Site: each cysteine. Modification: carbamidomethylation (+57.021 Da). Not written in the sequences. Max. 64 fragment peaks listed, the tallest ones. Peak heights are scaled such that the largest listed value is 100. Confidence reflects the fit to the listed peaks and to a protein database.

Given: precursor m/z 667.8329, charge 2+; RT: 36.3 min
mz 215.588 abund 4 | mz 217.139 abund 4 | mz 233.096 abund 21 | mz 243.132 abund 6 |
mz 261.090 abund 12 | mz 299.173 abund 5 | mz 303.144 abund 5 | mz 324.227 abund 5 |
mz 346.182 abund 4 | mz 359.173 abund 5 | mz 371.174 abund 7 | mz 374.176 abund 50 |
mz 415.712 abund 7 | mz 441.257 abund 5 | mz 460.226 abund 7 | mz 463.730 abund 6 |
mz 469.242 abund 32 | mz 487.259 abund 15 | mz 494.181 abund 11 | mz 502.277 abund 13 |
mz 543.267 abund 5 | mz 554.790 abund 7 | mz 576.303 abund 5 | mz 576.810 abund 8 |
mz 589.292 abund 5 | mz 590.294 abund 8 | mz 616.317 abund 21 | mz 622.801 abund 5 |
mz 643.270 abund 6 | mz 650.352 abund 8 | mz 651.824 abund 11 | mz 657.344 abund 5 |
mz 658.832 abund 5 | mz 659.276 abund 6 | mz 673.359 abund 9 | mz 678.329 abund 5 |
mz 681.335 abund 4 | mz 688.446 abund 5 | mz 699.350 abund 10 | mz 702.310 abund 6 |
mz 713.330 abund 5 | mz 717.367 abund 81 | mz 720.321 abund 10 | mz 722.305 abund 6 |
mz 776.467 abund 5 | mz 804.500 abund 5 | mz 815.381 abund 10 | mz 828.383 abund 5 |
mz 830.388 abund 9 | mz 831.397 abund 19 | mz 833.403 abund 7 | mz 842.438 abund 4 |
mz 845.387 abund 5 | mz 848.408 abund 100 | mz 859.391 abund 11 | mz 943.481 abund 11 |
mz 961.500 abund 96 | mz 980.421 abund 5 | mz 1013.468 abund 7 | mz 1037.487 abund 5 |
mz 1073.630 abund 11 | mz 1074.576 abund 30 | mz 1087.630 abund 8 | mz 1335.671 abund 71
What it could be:
* EMILMTNFAHK	99%
Elemental formula: C59H95N15O16S2; Calculated monoisotopic mass: 1333.6523 Da; Precursor mass error: -0.8 ppm; Intensity explained: 55%; Bonds covered: 6 of 10; Neutral mass: 1333.651 Da
Fragment ions: y4 at 502.277 | y5 at 616.317 | y6 at 717.367 | y7 at 848.408 | y8 at 961.500 | y9 at 1074.576 | b2 at 261.090 | b3 at 374.176 | b4 at 487.259 | y6-H2O at 699.350 | y8-H2O at 943.481 | b7-H2O at 815.381 | a2 at 233.096 | a3 at 346.182 | precursor-H2O++ at 658.832 | internal-LMTN at 460.226

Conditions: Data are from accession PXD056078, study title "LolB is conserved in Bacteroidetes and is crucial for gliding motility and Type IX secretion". Sample: Flavobacterium johnsoniae. Proteins were subjected to digestion with trypsin. Spectrometer: timsTOF Pro.